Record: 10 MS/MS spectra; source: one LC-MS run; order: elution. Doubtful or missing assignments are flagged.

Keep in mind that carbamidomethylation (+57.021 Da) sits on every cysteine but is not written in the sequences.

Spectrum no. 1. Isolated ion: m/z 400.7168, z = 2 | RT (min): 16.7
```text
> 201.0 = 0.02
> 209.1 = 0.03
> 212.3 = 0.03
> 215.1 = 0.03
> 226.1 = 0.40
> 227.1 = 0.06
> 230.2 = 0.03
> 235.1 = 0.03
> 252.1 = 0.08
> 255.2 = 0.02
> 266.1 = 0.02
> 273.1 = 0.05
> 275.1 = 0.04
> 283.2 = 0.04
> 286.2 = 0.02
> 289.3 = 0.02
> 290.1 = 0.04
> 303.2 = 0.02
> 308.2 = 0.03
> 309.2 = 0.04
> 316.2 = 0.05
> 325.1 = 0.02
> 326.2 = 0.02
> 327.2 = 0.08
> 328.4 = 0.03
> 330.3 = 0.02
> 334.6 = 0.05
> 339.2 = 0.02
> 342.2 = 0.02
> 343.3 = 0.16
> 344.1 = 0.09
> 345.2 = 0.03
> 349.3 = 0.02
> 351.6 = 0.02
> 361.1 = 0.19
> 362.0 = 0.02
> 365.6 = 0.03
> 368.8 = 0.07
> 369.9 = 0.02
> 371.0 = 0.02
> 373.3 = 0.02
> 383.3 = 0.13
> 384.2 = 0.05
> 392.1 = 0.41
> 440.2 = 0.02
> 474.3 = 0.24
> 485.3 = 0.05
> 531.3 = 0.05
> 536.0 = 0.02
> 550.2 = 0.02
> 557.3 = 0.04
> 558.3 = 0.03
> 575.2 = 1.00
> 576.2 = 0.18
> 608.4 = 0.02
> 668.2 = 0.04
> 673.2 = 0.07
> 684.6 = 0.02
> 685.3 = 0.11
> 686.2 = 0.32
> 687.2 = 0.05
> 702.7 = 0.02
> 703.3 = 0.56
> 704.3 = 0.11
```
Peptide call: VKDPADR 30%
Peak identities:
ion	m/z
y2-NH3	273.1
y2	290.1
b3-NH3	326.2
b3	343.3
y3	361.1
y3 iso1	362.0
parent-H2O++	392.1
b6-H2O	608.4

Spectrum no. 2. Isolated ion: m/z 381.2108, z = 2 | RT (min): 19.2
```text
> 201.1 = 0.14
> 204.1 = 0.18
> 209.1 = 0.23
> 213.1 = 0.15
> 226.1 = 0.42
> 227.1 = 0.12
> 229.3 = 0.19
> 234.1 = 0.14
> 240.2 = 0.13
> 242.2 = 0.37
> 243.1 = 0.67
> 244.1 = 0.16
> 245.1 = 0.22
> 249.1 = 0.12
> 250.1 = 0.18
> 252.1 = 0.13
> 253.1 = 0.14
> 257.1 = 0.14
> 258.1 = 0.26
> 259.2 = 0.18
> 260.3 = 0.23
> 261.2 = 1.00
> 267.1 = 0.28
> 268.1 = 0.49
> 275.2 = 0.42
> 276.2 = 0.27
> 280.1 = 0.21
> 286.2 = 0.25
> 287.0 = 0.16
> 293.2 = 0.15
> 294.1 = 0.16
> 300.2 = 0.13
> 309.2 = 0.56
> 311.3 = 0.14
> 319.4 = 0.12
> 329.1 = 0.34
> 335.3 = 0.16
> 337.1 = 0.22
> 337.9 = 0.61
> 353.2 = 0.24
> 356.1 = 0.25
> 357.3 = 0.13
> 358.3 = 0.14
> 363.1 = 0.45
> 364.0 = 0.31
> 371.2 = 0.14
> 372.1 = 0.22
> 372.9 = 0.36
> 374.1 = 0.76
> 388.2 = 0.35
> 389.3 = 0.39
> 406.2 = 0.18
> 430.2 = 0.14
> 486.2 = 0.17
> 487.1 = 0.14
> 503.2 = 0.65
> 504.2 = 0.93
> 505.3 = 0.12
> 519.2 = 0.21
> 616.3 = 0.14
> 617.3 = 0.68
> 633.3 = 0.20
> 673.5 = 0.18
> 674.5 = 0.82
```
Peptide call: SGLDKNK 85%
Peak identities:
ion	m/z
y2-H2O	243.1
b3	258.1
y2	261.2
y5++	309.2
y6++	337.9
y3	389.3
y4	504.2
y4 iso1	505.3
y5	617.3
y6	674.5

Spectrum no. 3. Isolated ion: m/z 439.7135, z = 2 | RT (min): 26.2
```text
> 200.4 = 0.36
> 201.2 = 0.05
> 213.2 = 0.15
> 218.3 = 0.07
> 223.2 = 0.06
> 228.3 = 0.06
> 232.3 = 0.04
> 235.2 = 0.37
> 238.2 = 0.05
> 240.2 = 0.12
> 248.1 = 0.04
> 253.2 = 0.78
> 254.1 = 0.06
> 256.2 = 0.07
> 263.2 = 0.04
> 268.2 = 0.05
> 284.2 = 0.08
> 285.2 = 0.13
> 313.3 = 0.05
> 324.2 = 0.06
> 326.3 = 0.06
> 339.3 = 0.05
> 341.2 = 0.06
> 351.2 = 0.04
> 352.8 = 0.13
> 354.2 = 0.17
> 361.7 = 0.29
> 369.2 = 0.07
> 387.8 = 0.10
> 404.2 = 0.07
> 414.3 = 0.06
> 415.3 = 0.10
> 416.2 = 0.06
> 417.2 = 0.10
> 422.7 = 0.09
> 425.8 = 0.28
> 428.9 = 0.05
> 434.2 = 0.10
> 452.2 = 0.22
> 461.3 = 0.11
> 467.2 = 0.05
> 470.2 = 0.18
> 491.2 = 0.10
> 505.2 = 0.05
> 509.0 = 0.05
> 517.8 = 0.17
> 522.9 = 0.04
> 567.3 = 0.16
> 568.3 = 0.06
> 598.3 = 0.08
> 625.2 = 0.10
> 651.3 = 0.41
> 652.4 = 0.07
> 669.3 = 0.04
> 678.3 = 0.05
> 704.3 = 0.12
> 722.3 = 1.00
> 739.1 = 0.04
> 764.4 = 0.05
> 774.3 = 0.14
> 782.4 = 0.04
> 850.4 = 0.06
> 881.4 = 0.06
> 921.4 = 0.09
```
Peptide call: NICSWAK 70%
Peak identities:
ion	m/z
a2 or y2-H2O	200.4
y2	218.3
b2	228.3
y3	404.2
y4	491.2
y5	651.3
y5 iso1	652.4
y6	764.4

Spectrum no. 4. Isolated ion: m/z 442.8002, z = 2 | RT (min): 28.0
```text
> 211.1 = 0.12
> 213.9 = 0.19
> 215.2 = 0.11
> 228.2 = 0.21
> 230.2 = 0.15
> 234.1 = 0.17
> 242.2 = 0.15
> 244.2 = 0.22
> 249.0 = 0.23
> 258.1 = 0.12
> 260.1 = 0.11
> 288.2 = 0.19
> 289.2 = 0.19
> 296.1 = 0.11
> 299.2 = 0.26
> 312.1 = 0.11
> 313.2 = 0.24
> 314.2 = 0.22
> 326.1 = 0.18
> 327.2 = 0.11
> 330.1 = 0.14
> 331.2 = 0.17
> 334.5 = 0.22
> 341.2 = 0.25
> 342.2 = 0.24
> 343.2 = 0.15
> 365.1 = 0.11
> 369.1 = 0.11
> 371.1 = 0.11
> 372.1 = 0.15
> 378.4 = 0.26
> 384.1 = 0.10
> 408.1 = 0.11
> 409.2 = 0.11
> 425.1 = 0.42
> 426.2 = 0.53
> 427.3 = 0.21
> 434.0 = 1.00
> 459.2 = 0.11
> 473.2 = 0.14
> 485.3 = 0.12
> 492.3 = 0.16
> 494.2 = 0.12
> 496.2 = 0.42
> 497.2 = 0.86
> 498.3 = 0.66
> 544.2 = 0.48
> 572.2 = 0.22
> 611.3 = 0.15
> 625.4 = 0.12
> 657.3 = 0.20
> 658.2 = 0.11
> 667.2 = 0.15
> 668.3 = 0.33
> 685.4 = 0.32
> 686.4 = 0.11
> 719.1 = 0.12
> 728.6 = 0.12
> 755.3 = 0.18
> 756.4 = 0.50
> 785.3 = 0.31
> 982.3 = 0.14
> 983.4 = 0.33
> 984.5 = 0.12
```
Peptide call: KAILQALK 90%
Peak identities:
ion	m/z
y4++	230.2
y2	260.1
b3-NH3	296.1
y3	331.2
b4-H2O	408.1
b4	426.2
b4 iso1	427.3
parent-H2O++	434.0
y4	459.2
y5	572.2
b6	625.4
y6-NH3	668.3
y6	685.4
y6 iso1	686.4
y7	756.4

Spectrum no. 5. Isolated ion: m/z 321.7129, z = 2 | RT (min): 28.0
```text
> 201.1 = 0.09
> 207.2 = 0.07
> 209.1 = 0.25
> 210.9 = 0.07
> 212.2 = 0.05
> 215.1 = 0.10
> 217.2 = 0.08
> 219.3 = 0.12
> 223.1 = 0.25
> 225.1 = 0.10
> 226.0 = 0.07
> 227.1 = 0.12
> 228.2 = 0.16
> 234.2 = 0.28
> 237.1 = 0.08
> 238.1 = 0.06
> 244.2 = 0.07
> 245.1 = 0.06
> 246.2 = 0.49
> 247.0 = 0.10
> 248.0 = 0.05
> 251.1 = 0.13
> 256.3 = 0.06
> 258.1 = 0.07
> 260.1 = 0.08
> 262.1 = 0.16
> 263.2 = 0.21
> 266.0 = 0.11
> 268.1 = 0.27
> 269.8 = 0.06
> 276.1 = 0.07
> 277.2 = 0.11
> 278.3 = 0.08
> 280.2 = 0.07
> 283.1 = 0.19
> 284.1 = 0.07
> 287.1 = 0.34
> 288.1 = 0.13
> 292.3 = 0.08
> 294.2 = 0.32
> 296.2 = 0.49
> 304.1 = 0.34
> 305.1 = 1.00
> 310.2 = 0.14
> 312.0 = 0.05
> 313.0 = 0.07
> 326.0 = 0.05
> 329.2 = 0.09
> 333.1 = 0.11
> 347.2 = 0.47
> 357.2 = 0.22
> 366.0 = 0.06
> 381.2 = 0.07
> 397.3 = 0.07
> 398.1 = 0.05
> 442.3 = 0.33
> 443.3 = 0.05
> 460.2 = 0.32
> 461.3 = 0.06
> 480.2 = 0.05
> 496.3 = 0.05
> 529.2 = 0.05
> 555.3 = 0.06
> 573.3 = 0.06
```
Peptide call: unknown

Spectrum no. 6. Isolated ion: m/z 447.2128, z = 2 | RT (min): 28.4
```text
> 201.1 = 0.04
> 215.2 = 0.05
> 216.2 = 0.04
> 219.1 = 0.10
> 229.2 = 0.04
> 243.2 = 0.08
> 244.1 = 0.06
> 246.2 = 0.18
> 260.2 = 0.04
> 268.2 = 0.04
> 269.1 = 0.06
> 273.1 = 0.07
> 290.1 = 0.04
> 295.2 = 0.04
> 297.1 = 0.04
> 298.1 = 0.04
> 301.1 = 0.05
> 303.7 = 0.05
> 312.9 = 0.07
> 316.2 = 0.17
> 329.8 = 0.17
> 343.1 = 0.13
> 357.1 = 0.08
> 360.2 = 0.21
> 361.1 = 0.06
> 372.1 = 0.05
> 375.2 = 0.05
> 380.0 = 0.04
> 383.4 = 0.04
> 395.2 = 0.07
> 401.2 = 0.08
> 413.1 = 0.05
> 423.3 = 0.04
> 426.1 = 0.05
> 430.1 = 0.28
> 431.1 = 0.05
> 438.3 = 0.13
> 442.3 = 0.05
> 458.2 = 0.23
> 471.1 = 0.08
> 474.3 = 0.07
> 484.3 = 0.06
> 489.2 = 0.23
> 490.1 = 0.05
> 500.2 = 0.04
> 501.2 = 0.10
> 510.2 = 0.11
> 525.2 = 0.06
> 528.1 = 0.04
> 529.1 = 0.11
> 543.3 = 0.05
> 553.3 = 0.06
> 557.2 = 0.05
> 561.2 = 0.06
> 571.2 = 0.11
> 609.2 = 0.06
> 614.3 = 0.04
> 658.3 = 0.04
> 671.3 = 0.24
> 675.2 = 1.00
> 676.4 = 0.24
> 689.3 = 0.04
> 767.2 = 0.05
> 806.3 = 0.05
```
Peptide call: SMWENVK 90%
Peak identities:
ion	m/z
b2-H2O	201.1
b2	219.1
y2	246.2
y3-NH3	343.1
y3	360.2
y3 iso1	361.1
parent-H2O++	438.3
y4	489.2
y4 iso1	490.1
y5-NH3	658.3
y5	675.2
y5 iso1	676.4
y6	806.3

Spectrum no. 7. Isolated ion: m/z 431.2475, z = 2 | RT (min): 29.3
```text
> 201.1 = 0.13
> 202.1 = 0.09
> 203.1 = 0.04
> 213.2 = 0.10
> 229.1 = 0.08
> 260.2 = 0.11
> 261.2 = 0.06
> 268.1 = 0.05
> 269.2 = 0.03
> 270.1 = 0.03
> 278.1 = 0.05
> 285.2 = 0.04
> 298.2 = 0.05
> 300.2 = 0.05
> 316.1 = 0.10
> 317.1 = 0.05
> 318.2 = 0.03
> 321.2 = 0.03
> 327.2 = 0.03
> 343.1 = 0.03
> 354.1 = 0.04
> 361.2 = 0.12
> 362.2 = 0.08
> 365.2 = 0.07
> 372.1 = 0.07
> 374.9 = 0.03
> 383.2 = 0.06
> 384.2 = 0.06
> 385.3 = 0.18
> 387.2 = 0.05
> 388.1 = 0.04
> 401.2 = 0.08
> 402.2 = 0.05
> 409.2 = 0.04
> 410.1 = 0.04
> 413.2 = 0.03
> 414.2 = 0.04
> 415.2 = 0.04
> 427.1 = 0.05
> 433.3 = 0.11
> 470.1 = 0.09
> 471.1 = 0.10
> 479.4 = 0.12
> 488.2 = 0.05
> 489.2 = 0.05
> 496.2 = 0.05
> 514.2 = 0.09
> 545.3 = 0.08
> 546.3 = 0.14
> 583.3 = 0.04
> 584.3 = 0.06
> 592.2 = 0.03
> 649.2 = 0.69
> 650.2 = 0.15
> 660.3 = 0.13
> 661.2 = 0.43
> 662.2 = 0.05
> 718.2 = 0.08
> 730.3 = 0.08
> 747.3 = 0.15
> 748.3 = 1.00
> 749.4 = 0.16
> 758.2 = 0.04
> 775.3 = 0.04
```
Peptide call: IVGINSMK 90%
Peak identities:
ion	m/z
b2	213.2
y2-H2O	260.2
b3	270.1
y2	278.1
b4	383.2
y4 or b5-H2O	479.4
b6	584.3
y5	592.2
y6	649.2
y6 iso1	650.2
y7-H2O	730.3
y7	748.3
y7 iso1	749.4

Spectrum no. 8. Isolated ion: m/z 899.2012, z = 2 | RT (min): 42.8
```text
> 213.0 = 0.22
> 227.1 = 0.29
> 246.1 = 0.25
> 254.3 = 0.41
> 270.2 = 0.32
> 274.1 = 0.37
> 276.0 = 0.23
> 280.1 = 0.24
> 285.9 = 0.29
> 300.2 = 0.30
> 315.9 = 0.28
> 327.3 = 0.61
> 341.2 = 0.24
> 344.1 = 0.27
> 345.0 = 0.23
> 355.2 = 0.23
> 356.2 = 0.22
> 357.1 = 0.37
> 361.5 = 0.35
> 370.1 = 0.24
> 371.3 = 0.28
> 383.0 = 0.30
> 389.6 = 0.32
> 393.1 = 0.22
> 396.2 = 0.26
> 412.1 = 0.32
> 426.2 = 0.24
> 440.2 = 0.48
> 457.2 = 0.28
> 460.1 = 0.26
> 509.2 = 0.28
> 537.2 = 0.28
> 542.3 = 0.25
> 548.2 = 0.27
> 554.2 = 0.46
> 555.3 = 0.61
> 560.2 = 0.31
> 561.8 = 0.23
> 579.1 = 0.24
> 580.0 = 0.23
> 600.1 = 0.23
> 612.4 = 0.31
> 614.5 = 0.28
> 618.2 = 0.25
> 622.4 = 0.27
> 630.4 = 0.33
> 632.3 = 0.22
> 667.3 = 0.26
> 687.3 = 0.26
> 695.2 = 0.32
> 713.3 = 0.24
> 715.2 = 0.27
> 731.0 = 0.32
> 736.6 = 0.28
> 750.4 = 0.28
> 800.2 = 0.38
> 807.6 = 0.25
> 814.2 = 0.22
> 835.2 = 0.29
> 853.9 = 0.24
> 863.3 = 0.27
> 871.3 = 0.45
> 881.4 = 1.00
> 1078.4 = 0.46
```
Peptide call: no reliable match

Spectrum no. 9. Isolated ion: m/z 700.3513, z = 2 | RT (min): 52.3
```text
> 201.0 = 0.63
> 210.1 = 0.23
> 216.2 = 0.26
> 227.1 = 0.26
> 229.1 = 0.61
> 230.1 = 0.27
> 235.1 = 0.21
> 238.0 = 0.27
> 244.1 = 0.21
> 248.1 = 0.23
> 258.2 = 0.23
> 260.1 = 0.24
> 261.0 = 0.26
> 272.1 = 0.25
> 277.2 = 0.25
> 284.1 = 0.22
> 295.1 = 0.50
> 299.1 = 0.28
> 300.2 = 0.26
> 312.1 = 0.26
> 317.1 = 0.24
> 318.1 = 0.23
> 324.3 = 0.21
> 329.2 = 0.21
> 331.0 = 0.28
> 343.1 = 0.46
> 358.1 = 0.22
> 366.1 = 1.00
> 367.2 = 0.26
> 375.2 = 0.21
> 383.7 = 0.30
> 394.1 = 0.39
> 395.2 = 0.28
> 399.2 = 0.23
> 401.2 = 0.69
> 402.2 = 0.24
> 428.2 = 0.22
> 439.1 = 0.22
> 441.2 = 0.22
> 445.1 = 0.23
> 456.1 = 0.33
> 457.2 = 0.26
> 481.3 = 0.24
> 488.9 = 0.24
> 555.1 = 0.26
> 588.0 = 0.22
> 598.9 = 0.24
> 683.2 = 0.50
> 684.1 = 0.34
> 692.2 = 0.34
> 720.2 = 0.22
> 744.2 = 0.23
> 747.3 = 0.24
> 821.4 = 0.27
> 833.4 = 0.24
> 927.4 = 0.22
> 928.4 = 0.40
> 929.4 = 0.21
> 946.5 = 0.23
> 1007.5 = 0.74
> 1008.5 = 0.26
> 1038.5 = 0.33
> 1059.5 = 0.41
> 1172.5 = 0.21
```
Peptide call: not identified

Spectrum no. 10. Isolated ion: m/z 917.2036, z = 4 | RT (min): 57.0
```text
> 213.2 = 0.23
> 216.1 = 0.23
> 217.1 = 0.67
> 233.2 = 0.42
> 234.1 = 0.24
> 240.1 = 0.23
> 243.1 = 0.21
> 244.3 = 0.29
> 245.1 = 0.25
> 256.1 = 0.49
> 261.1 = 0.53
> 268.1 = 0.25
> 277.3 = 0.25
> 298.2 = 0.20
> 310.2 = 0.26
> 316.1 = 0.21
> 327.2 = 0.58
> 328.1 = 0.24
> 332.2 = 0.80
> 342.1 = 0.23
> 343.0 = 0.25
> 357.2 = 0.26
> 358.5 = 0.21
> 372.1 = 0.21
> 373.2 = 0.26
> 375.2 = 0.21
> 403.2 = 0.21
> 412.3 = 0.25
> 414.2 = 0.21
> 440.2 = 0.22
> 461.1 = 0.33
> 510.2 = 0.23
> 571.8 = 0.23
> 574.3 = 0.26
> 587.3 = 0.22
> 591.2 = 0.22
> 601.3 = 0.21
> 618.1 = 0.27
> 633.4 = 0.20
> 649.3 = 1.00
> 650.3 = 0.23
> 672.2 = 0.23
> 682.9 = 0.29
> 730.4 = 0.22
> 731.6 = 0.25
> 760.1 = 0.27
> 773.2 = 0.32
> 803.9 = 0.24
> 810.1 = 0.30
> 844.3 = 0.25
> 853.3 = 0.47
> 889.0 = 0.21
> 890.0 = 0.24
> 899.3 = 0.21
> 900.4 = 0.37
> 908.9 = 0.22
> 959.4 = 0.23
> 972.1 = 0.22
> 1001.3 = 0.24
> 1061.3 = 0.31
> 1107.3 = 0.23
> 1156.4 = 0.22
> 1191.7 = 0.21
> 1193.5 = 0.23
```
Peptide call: VPLVRQMGQYECGPACLTM(ox)ILSYYGSTISLNK 60% / VPLVRQM(ox)GQYECGPACLTMILSYYGSTISLNK 20%
Same sequence; the site is what is uncertain.
Peak identities (best match):
ion	m/z
y2-H2O	243.1
y2	261.1
b3	310.2
y3-NH3	357.2
y4	461.1
y5	574.3
b12++	731.6
b13++	760.1

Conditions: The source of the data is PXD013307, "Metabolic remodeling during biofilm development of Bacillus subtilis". The sample analysed here came from Bacillus subtilis subsp. subtilis NCIB 3610 = ATCC 6051 = DSM 10. Sample conditions: strain: NCIB 3610; material: pellicle biofilm cells; time: 32 h. The protease here was trypsin. Fragmented by HCD. Fragment tolerance: 0.5 m/z.